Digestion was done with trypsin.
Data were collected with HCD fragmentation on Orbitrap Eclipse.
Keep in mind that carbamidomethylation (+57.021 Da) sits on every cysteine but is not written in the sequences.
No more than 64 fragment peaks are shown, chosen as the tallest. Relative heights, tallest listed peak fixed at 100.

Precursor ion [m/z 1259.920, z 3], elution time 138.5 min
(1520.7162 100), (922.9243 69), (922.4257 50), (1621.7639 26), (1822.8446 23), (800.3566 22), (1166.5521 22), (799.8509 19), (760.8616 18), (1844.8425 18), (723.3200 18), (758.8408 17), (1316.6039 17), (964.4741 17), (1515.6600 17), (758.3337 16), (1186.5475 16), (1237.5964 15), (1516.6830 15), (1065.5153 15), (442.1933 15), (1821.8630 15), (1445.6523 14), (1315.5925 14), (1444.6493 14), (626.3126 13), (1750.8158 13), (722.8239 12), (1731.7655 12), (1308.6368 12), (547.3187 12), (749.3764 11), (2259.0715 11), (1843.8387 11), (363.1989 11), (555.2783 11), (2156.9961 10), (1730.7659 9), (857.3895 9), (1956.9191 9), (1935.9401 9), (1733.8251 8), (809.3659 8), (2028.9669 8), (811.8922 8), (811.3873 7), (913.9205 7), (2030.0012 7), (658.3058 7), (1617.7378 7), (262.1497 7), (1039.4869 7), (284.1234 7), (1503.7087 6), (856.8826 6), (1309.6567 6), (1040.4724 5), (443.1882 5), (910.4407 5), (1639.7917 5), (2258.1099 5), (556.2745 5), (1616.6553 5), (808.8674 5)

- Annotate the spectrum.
  262.1497 y(2) +SR, 363.1989 y(3) +T, 547.3187 y(5) +AL, 749.3764 y(7) +SD, 964.4741 y(9) +SQ, 1065.5153 y(10) +T, 1166.5521 y(11) +T, 1237.5964 y(12) +A, 1308.6368 y(13) +A, 1520.7162 y(15) +PD, 760.8616 y(15)²⁺, 1621.7639 y(16) +T, 811.3873 y(16)²⁺, 1750.8158 y(17) +E, 1821.8630 y(18) +A, 442.1933 b(5), 555.2783 b(6) +L, 626.3126 b(7) +A, 910.4407 b(9) +FH, 1039.4869 b(10) +E, 1186.5475 b(11) +F, 1315.5925 b(12) +E, 658.3058 b(12)²⁺, 1444.6493 b(13) +E, 722.8239 b(13)²⁺, 1515.6600 b(14) +A, 758.3337 b(14)²⁺, 808.8674 b(15)²⁺ +T, 1730.7659 b(16) +N, 1843.8387 b(17) +L, 922.4257 b(17)²⁺, 1956.9191 b(18) +L, 2156.9961 b(20) +AE, 1503.7087 y(15)-NH3, 2030.0012 y(20)-H2O, 799.8509 b(15)-H2O²⁺, 856.8826 b(16)-H2O²⁺, 913.9205 b(17)-NH3²⁺, 284.1234 int PDA, 723.3200 b(13)²⁺+i, 758.8408 b(14)²⁺+i, 800.3566 b(15)-H2O²⁺+i, 809.3659 b(15)²⁺+i, 811.8922 y(16)²⁺+i, 857.3895 b(16)-H2O²⁺+i, 922.9243 b(17)²⁺+i, 1316.6039 b(12)+i, 1445.6523 b(13)+i, 1731.7655 b(16)+i, 1844.8425 b(17)+i

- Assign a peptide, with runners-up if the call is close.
  [+42.0106]-AAADALAFHEFEEATNLLAETPDAATTSQSDALTSR (prob. 99%)

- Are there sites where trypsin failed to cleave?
  Count: 0.

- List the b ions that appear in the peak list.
  b5, b6, b7, b9, b10, b11, b12, b13, b14, b15, b16, b17, b18 and b20.

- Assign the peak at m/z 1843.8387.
  m/z 1843.8387 is assigned as b(17), that is, the first 17 residues (AAADALAFHEFEEATNL), charge 1+.